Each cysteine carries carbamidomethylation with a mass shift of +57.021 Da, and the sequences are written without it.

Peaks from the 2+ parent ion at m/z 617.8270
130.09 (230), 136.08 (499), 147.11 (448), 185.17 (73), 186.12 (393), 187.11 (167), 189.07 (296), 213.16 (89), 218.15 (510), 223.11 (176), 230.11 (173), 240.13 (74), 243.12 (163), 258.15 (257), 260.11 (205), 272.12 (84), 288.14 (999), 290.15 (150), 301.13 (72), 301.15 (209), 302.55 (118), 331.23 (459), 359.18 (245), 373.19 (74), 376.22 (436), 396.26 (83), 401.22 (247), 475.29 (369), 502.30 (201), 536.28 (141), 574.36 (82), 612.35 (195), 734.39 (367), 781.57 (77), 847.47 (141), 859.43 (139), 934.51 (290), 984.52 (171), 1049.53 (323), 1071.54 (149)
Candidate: GKDSICVVTQK
Match probability: 0.99
Modifications: only the fixed ones
Molecular formula: C51H91N15O18S
Precursor error: +0.6 ppm
Bonds covered: 8 of 10
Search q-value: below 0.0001
Fragment annotation: 147.11 is y1, 376.22 is y3, 186.12 is b2, 475.29 is y4, 734.39 is y6, 1049.53 is y9, 934.51 is y8, 258.15 is y2-NH3, 359.18 is internal CVV, 130.09 is y1-NH3, 301.15 is b3, 847.47 is y7, 859.43 is b8, 574.36 is y5, 373.19 is internal ICV

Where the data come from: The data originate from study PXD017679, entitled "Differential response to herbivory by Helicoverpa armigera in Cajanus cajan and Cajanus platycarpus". The biological material was derived from Cajanus cajan. Conditions of this sample: material: leaf. Digested with trypsin. MS instrument: Q Exactive HF.